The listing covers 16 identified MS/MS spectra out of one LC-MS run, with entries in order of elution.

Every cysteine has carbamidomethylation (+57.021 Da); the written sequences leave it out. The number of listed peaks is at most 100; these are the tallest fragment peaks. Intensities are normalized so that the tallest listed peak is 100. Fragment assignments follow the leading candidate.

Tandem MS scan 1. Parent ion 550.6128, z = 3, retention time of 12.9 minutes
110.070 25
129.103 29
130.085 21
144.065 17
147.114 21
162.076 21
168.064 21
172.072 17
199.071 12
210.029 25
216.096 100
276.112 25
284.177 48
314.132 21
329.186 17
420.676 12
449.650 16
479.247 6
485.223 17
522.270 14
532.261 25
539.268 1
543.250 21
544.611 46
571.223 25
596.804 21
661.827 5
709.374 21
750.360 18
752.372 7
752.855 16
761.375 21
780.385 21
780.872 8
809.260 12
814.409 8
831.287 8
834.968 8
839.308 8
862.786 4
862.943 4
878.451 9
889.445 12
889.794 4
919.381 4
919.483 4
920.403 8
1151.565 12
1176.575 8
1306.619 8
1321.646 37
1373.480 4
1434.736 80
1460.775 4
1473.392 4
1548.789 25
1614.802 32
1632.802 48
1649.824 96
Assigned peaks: 147.114 y1 +K, 284.177 y2 +H, 750.360 y6, 878.451 y7 +K, 596.804 y10++ +EGK, 1321.646 y11 +E, 1434.736 y12 +L, 1548.789 y13 +N, 216.096 b2 +TN, 329.186 b3 +L, 752.372 b13++, 129.103 y1-H2O, 130.085 y1-NH3, 709.374 y12-NH3++, 199.071 b2-NH3, 544.611 precursor-H2O+++, 1649.824 precursor, 110.070 imm. H
Top candidate: TNLEEGKKHEAEHK, 0.99
Backbone bonds with an ion: 8 of 13
Measured neutral mass: 1648.817 Da
Order not fixed by the main ion series: E5-K7, H9-E12

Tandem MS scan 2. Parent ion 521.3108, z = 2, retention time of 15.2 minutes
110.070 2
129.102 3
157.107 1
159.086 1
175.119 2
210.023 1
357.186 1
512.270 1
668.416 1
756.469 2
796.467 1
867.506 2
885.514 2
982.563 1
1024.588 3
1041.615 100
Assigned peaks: 175.119 y1 +R, 756.469 y8, 885.514 y9 +E, 357.186 b3 +REA, 668.416 b6 +VIV, 796.467 b8 +AG, 867.506 b9 +A, 157.107 y1-H2O, 1041.615 precursor
Top candidate: REAVIVAGAR, 0.90
Backbone bonds with an ion: 6 of 9
Measured neutral mass: 1040.607 Da
Order not fixed by the main ion series: V4-V6, A7-G8

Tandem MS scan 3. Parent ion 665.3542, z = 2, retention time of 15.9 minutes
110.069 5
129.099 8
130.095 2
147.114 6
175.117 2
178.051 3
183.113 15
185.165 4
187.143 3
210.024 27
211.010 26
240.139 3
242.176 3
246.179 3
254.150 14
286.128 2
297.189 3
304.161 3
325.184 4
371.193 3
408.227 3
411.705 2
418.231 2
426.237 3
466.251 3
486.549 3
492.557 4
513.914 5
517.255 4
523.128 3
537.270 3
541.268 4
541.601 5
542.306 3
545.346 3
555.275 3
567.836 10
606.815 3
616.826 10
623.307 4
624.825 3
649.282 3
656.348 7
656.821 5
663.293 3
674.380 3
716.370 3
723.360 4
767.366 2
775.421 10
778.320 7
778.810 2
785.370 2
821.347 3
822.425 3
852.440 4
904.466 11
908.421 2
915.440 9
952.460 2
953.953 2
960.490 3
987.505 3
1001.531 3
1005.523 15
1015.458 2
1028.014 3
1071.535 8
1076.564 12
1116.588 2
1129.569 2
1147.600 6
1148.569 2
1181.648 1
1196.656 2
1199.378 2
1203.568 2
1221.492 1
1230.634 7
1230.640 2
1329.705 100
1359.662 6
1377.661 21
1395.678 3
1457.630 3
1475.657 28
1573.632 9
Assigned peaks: 175.117 y1 +R, 545.346 y4 +EKL, 674.380 y5 +E, 775.421 y6 +T, 904.466 y7 +E, 1001.531 y8 +P, 426.237 b4, 555.275 b5 +E, 785.370 b7 +TE, 408.227 b4-H2O, 537.270 b5-H2O, 767.366 b7-H2O, 656.348 precursor-H2O++
Top candidate: AEKPETEEKLR, 0.90
Backbone bonds with an ion: 6 of 10
Measured neutral mass: 1328.694 Da
Order not fixed by the main ion series: A1-K3, E8-L10

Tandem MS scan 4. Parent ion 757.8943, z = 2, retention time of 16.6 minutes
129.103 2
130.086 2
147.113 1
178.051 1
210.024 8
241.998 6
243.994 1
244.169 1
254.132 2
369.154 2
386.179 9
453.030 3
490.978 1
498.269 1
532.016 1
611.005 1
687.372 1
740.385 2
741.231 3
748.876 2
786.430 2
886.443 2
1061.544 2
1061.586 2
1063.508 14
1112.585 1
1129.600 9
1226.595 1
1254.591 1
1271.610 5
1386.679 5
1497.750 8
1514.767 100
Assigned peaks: 147.113 y1 +K, 244.169 y2 +P, 1129.600 y9, 386.179 b3 +NRD, 1271.610 b10, 129.103 y1-H2O, 130.086 y1-NH3, 1112.585 y9-NH3, 369.154 b3-NH3, 1254.591 b10-NH3, 748.876 precursor-H2O++, 1514.767 precursor
Top candidate: NRDPLNREFEPK, 0.90
Backbone bonds with an ion: 3 of 11
Measured neutral mass: 1513.774 Da
Order not fixed by the main ion series: N1-D3, P4-E10

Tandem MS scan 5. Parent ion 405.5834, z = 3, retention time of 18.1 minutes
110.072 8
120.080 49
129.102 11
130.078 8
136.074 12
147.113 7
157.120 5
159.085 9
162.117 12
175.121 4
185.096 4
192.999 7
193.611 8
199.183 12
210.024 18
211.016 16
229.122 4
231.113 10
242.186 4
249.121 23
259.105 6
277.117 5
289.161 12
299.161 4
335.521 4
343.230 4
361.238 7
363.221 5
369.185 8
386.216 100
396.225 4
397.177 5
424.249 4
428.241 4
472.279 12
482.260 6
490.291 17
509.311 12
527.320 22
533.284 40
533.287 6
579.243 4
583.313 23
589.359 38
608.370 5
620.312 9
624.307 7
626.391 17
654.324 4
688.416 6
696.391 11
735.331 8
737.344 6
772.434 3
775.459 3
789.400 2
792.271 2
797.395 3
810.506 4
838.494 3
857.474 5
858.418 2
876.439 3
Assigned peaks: 147.113 y1 +K, 361.238 y3 +TL, 490.291 y4 +E, 589.359 y5 +V, 688.416 y6 +V, 775.459 y7 +S, 242.186 b2 +KL, 343.230 b3 +T, 527.320 b5 +PS, 626.391 b6 +V, 129.102 y1-H2O, 472.279 y4-H2O, 428.241 y8-NH3++, 509.311 b5-H2O, 608.370 b6-H2O
Top candidate: KLTPSVVETLK, 0.99
Backbone bonds with an ion: 8 of 10
Measured neutral mass: 1213.728 Da
Order not fixed by the main ion series: K1-L2, T9-L10

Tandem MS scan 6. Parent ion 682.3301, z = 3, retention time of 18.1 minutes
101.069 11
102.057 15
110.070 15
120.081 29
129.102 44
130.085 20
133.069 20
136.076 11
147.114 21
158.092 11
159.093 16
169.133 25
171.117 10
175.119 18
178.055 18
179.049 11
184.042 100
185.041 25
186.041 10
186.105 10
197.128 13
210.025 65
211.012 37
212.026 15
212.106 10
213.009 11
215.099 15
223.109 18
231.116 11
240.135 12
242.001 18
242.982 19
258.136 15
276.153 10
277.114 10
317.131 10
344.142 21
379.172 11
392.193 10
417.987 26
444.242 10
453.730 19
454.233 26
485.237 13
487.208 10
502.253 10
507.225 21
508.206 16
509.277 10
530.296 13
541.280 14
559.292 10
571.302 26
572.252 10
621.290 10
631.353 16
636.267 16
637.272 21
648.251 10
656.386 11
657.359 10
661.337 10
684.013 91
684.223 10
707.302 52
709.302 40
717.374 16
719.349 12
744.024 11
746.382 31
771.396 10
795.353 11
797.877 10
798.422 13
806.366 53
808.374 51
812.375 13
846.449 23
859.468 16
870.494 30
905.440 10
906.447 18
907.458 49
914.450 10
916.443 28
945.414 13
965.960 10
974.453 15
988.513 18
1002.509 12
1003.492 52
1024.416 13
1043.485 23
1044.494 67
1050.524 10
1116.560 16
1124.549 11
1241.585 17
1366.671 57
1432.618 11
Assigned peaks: 147.114 y1 +K, 392.193 y4 +GGM, 507.225 y5 +D, 636.267 y6 +E, 707.302 y7 +A, 806.366 y8 +V, 905.440 y9 +V, 1002.509 y10 +P, 215.099 b2 +VD, 344.142 b3 +E, 914.450 b8, 1043.485 b9 +E, 129.102 y1-H2O, 130.085 y1-NH3, 661.337 b12-NH3++
Top candidate: VDELKAEEEPVVAEDGGMK, 0.90
Backbone bonds with an ion: 11 of 18
Measured neutral mass: 2043.968 Da
Order not fixed by the main ion series: V1-D2, L4-E8, G16-M18

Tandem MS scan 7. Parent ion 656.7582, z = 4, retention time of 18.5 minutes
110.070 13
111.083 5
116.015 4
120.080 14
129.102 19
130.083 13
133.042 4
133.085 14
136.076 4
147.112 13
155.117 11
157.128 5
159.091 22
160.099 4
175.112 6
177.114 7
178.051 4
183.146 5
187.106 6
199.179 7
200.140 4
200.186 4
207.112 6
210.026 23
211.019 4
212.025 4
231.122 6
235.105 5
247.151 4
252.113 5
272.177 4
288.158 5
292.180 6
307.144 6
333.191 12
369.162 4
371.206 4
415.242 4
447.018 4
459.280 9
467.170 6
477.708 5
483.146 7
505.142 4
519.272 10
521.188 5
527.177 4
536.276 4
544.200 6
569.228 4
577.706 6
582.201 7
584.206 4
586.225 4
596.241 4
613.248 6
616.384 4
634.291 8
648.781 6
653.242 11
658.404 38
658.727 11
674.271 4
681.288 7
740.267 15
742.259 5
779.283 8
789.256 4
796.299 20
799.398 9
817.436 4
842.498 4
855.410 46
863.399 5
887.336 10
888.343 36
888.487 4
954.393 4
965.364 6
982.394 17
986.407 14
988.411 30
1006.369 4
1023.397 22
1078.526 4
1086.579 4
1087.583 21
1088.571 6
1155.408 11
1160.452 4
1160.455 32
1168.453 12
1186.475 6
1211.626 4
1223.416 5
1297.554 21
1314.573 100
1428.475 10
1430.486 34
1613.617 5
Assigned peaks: 147.112 y1 +K, 307.144 y2 +C, 467.170 y3 +C, 582.201 y4 +D, 653.242 y5 +A, 740.267 y6 +S, 887.336 y7 +F, 986.407 y8 +V, 252.113 b2 +HN, 789.256 b6, 577.706 b9++ +HNN, 1428.475 b11 +CN, 129.102 y1-H2O, 110.070 imm. H, 120.080 imm. F, 133.042 imm. C(cam)
Top candidate: HNDCFDHNNCNPIVFSADCCK, 0.90
Backbone bonds with an ion: 12 of 20
Measured neutral mass: 2623.004 Da
Order not fixed by the main ion series: H1-N2, D3-D6, H7-N9, C10-N11, P12-I13

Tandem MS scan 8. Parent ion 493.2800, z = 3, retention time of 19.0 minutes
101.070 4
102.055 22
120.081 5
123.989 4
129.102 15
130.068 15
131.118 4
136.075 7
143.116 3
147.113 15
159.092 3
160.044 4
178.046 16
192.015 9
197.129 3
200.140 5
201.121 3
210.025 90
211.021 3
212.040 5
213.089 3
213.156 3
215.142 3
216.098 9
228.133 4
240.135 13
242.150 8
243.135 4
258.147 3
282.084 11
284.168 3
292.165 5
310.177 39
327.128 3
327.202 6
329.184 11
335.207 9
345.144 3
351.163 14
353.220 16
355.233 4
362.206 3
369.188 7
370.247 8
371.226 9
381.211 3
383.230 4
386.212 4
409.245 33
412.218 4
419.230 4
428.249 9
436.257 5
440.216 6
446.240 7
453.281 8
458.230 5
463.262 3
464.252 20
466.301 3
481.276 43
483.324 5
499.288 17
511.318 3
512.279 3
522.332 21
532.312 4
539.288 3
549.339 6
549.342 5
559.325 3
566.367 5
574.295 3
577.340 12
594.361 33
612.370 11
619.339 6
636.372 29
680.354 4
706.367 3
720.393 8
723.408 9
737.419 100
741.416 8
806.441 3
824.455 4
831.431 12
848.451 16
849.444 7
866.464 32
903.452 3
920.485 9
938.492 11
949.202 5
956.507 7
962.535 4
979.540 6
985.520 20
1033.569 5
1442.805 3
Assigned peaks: 147.113 y1 +K, 310.177 y2 +Y, 409.245 y3 +V, 522.332 y4 +I, 636.372 y5 +N, 737.419 y6 +T, 866.464 y7 +E, 979.540 y8 +L, 258.147 b2 +EK, 371.226 b3 +L, 499.288 b4 +Q, 612.370 b5 +L, 741.416 b6 +E, 956.507 b8 +TN, 129.102 y1-H2O, 292.165 y2-H2O, 619.339 y5-NH3, 720.393 y6-NH3, 848.451 y7-H2O, 849.444 y7-NH3, 240.135 b2-H2O, 353.220 b3-H2O, 481.276 b4-H2O, 594.361 b5-H2O, 723.408 b6-H2O, 362.206 b6-H2O++, 824.455 b7-H2O, 938.492 b8-H2O, 102.055 a1, 200.140 NI-CO internal, 216.098 TN internal, 228.133 NI internal, 242.150 LQ internal, 243.135 LE internal, 327.202 NIV internal, 329.184 TNI internal, 355.233 LQL internal, 370.247 KLQ internal, 428.249 TNIV internal, 101.070 imm. Q, 136.075 imm. Y
Top candidate: EKLQLETNIVYK, 0.99
Backbone bonds with an ion: 10 of 11
Measured neutral mass: 1476.818 Da
Order not fixed by the main ion series: E1-K2

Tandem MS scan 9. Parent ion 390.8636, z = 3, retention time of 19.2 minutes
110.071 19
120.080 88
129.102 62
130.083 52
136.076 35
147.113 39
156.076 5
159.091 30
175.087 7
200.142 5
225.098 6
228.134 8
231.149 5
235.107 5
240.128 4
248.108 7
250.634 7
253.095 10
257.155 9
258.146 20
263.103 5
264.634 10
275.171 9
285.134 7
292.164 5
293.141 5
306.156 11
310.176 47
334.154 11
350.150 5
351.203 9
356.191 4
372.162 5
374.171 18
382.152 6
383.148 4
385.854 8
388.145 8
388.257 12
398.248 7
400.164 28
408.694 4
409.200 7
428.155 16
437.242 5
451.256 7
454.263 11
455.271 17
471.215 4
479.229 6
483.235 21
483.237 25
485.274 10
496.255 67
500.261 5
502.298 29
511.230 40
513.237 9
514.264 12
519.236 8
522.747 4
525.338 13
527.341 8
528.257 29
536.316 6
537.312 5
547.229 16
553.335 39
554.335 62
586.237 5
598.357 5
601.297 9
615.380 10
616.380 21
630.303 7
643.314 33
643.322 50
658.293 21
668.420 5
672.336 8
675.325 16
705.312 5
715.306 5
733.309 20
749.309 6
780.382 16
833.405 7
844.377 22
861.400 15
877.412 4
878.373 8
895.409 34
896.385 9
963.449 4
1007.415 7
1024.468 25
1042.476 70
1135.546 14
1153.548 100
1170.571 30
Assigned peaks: 147.113 y1 +K, 310.176 y2 +Y, 496.255 y3 +W, 643.322 y4 +F, 780.382 y5 +H, 895.409 y6 +D, 1042.476 y7 +F, 528.257 b4, 264.634 b4++, 675.325 b5 +F, 861.400 b6 +W, 1024.468 b7 +Y, 129.102 y1-H2O, 292.164 y2-H2O, 479.229 y3-NH3, 374.171 b3-NH3, 511.230 b4-NH3, 658.293 b5-NH3, 844.377 b6-NH3, 500.261 a4, 833.405 a6, 1170.571 precursor, 225.098 DH-CO internal, 235.107 FD-CO internal, 253.095 DH internal, 263.103 FD internal, 285.134 HF internal, 334.154 FW internal, 350.150 WY internal, 400.164 FDH internal, 471.215 HFW internal, 547.229 FDHF internal, 586.237 DHFW internal, 110.071 imm. H, 120.080 imm. F, 136.076 imm. Y, 159.091 imm. W
Top candidate: KFDHFWYK, 0.99
Backbone bonds with an ion: 7 of 7
Measured neutral mass: 1169.569 Da
Order not fixed by the main ion series: none
Probable second peptide in the scan: SANDIASYGFK/3 at m/z 391.52, with 351.203 y3, 388.145 b4, 514.264 y4, 601.297 y5, 672.336 y6

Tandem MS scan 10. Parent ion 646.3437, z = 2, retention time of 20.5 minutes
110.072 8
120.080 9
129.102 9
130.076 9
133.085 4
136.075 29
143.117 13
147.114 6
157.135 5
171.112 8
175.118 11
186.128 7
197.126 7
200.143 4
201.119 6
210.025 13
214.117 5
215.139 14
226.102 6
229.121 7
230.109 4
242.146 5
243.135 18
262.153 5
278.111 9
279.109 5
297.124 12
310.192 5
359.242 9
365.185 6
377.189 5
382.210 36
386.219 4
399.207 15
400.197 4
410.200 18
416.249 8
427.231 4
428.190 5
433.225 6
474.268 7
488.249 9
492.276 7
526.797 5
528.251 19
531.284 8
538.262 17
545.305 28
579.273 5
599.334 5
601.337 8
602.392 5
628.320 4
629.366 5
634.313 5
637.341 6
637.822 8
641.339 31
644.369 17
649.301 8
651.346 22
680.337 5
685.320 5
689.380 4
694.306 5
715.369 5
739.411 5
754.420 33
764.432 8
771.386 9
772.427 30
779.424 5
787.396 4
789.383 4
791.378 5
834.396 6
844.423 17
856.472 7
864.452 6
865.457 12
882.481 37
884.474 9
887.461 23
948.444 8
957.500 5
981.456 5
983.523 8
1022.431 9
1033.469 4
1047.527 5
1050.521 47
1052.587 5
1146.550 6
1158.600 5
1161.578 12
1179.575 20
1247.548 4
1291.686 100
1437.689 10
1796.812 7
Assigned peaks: 175.118 y1 +R, 262.153 y2 +S, 399.207 y3 +H, 528.251 y4 +E, 641.339 y5 +L, 754.420 y6 +L, 882.481 y7 +Q, 1052.587 y9 +GI, 526.797 y9++, 297.124 b3 +[-17.0265]-QQG, 410.200 b4 +I, 538.262 b5 +Q, 651.346 b6 +L, 764.432 b7 +L, 865.457 y7-NH3, 433.225 y7-NH3++, 279.109 b3-H2O, 634.313 b6-NH3, 382.210 a4, 637.341 precursor-H2O++, 637.822 precursor-NH3++, 427.231 QGIQ internal, 110.072 imm. H
Top candidate: [-17.0265]-QQGIQLLEHSR, 0.99
Backbone bonds with an ion: 9 of 10
Measured neutral mass: 1290.673 Da
Order not fixed by the main ion series: Q1-Q2

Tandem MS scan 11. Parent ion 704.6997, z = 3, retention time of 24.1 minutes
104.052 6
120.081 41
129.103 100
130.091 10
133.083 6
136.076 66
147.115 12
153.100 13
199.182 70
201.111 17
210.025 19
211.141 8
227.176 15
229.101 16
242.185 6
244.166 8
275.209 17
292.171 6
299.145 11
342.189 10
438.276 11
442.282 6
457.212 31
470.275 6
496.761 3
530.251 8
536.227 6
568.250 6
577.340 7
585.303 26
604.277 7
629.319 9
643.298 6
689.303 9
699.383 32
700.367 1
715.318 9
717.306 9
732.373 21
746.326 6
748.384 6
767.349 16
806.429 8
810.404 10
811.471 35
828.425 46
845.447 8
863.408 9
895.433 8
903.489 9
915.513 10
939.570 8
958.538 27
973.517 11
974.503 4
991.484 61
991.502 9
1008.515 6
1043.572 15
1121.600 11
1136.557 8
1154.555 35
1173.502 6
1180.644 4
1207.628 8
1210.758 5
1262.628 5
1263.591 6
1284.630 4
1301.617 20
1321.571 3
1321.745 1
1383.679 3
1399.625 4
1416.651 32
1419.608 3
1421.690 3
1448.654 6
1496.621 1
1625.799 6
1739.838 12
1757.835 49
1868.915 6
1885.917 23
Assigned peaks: 147.115 y1 +K, 275.209 y2 +K, 438.276 y3 +Y, 699.383 y5 +NF, 828.425 y6 +E, 991.484 y7 +Y, 1154.555 y8 +Y, 1301.617 y9 +F, 1416.651 y10 +D, 1757.835 y13 +PMI, 1885.917 y14 +K, 227.176 b2 +LI, 811.471 b7, 958.538 b8 +F, 1121.600 b9 +Y, 129.103 y1-H2O, 810.404 y6-H2O, 1136.557 y8-H2O, 1399.625 y10-NH3, 1739.838 y13-H2O, 1868.915 y14-NH3, 974.503 b15-H2O++, 199.182 a2, 229.101 PM internal, 242.185 IK internal, 457.212 PMID internal, 604.277 PMIDF internal, 104.052 imm. M, 120.081 imm. F, 136.076 imm. Y
Top candidate: LIKPMIDFYYENFYKK, 0.99
Backbone bonds with an ion: 11 of 15
Measured neutral mass: 2111.077 Da
Order not fixed by the main ion series: P4-I6, N12-F13

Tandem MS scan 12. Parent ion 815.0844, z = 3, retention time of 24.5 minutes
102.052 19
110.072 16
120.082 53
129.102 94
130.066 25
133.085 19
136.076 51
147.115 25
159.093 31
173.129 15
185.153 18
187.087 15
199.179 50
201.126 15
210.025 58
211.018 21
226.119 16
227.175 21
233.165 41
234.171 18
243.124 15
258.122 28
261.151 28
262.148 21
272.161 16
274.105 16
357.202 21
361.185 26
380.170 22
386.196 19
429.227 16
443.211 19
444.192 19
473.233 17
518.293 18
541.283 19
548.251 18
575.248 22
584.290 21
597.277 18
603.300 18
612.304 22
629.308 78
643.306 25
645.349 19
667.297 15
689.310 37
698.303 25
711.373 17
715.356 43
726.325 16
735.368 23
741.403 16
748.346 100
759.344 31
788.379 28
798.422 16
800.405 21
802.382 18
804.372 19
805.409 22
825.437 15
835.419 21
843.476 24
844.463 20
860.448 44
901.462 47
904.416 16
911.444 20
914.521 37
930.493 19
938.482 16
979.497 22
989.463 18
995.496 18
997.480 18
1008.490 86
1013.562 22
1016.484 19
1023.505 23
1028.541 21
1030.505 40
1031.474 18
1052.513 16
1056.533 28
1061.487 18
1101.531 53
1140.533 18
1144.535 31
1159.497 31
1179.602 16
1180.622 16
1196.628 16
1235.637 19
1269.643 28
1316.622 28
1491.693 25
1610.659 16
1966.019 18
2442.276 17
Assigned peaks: 147.115 y1 +K, 473.233 y3 +YY, 689.310 y5 +SE, 788.379 y6 +V, 901.462 y7 +I, 1030.505 y8 +E, 1491.693 y12, 1101.531 y18++, 129.102 y1-H2O, 120.082 imm. F, 136.076 imm. Y
Top candidate: KLPNEKELAEFNEIVSEYYK, 0.90
Backbone bonds with an ion: 8 of 19
Measured neutral mass: 2442.231 Da
Order not fixed by the main ion series: K1-L2, P3-L8, A9-N12, S16-E17

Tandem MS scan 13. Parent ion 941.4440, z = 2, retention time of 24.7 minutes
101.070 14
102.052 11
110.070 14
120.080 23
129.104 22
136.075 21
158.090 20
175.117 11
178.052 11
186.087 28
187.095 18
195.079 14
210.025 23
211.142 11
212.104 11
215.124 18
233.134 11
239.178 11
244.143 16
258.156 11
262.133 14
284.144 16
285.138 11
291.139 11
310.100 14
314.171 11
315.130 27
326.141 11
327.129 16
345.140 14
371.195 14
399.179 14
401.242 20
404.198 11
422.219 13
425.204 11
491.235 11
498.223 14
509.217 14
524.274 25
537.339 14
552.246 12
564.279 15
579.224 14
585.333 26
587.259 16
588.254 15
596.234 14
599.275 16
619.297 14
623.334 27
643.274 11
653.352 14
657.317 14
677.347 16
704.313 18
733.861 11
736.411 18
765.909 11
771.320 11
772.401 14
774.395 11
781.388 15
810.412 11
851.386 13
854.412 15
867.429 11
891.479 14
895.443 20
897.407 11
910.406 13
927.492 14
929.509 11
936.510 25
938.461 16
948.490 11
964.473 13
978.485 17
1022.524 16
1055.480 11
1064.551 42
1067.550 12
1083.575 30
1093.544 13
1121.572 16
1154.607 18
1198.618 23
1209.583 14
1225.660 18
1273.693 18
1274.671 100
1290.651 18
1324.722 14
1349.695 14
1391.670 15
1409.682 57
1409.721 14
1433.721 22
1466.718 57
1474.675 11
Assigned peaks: 524.274 y4, 623.334 y5 +V, 736.411 y6 +L, 936.510 y8 +EA, 1083.575 y9 +F, 1198.618 y10 +D, 1409.682 y12 +PN, 1466.718 y13 +G, 733.861 y13++, 186.087 b2 +NA, 315.130 b3 +E, 1391.670 y12-H2O, 552.246 b6-H2O, 158.090 a2, 314.171 EAL internal, 327.129 PND internal, 120.080 imm. F, 136.075 imm. Y
Top candidate: NAETGPNDFEALVDYVK, 0.99
Backbone bonds with an ion: 10 of 16
Measured neutral mass: 1880.873 Da
Order not fixed by the main ion series: N1-A2, P6-N7, E10-A11, D14-K17

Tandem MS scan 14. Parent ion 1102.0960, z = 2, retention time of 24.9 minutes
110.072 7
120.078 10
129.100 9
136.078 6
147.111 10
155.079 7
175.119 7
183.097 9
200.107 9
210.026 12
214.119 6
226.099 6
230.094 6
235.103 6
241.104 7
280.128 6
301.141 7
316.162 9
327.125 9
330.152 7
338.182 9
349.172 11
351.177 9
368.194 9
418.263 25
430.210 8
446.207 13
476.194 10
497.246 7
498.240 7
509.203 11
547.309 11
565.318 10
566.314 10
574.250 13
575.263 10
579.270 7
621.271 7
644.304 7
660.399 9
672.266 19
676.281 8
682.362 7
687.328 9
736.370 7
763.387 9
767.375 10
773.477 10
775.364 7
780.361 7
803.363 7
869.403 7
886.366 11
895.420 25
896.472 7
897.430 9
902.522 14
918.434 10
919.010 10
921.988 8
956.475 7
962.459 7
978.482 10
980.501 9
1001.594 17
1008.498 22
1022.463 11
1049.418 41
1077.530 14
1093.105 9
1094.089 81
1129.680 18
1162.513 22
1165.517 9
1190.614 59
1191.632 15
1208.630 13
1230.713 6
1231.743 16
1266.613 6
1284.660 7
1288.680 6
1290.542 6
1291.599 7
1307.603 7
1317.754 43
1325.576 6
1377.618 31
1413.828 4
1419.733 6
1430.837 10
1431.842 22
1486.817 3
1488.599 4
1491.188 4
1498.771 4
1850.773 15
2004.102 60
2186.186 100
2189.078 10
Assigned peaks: 147.111 y1 +K, 418.263 y4 +TGI, 547.309 y5 +E, 660.399 y6 +L, 773.477 y7 +I, 902.522 y8 +E, 1001.594 y9 +V, 1129.680 y10 +K, 1230.713 y11 +T, 1317.754 y12 +S, 1430.837 y13 +L, 2004.102 y18, 368.194 b4, 644.304 b6 +FE, 1413.828 y13-NH3, 280.128 b3-NH3, 497.246 b5-H2O, 498.240 b5-NH3, 869.403 b8-NH3, 1284.660 b12-NH3, 763.387 b14-H2O++, 1093.105 precursor-H2O++, 574.250 PAFEE internal
Top candidate: QAPAFEELSTKVEILETGIK, 0.99
Backbone bonds with an ion: 14 of 19
Measured neutral mass: 2202.177 Da
Order not fixed by the main ion series: Q1-A2, P3-A4, F5-E6, T17-I19

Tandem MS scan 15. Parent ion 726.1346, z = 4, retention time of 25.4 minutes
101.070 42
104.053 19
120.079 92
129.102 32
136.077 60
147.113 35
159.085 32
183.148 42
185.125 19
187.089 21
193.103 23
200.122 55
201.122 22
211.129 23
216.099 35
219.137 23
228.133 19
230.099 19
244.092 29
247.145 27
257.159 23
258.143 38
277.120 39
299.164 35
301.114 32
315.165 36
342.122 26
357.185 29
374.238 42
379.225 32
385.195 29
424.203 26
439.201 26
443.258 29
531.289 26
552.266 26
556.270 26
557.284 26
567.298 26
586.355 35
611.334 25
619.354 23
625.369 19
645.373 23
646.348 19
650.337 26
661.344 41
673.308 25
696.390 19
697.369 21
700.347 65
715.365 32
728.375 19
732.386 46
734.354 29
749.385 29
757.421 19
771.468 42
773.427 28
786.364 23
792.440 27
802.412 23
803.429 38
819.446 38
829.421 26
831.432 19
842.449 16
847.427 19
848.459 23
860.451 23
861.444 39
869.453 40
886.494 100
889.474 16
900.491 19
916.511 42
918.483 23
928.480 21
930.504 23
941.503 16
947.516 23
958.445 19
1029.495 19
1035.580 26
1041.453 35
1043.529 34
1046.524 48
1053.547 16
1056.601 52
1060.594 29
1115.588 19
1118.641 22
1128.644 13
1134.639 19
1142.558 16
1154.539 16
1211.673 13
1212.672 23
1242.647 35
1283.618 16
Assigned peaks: 147.113 y1 +K, 374.238 y3 +VQ, 771.468 y7, 886.494 y8 +D, 1056.601 y10 +GI, 216.099 b3 +TGG, 315.165 b4 +V, 847.427 b9, 1046.524 b11 +QA, 129.102 y1-H2O, 257.159 y2-H2O, 258.143 y2-NH3, 728.375 y14-NH3++, 829.421 b9-H2O, 1029.495 b11-NH3, 228.133 GVA internal, 244.092 DAG internal, 301.114 DGQ internal, 101.070 imm. Q, 104.053 imm. M, 120.079 imm. F
Top candidate: TGGVAFSNLQALAQAMVDAGIDGQIVVQK, 0.90
Backbone bonds with an ion: 9 of 28
Measured neutral mass: 2900.509 Da
Order not fixed by the main ion series: T1-G3, A5-L9, Q10-A11, L12-A19, G20-I21, G23-V26, V27-Q28

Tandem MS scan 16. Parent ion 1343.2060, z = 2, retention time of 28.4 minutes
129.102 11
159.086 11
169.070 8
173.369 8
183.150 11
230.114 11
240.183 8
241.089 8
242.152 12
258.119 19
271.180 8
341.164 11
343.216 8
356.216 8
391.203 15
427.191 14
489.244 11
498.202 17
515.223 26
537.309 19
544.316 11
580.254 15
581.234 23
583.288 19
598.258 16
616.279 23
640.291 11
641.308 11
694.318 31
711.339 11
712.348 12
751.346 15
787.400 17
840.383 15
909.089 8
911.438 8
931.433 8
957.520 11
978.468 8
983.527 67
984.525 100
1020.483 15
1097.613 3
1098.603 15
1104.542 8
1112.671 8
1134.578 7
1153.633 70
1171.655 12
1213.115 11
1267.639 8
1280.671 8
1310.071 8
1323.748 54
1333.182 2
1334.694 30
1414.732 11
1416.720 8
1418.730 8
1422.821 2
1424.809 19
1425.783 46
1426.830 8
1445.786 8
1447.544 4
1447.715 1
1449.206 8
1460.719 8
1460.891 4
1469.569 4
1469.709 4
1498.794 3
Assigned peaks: 544.316 y4, 787.400 y6 +NE, 983.527 y8 +PV, 1153.633 y10 +GL, 1323.748 y12 +GL, 1424.809 y13 +T, 515.223 b4, 616.279 b5 +T, 1020.483 b9, 271.180 y2-NH3, 498.202 b4-NH3, 598.258 b5-H2O, 711.339 b6-H2O, 840.383 b8-NH3, 230.114 a2, 1334.694 precursor-NH3++, 242.152 IGA internal
Top candidate: QEWATIGAYIQTGLGLPVNEQQLR, 0.90
Backbone bonds with an ion: 9 of 23
Measured neutral mass: 2684.397 Da
Order not fixed by the main ion series: Q1-A4, I6-Y9, I10-Q11, G13-L14, G15-L16, P17-V18, N19-E20, Q21-R24

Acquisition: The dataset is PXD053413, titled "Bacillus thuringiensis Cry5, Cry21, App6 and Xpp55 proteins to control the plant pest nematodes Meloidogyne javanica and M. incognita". The sample was obtained from Bacillus thuringiensis. The protein sample was treated with trypsin for digestion. Data acquired on TripleTOF 6600.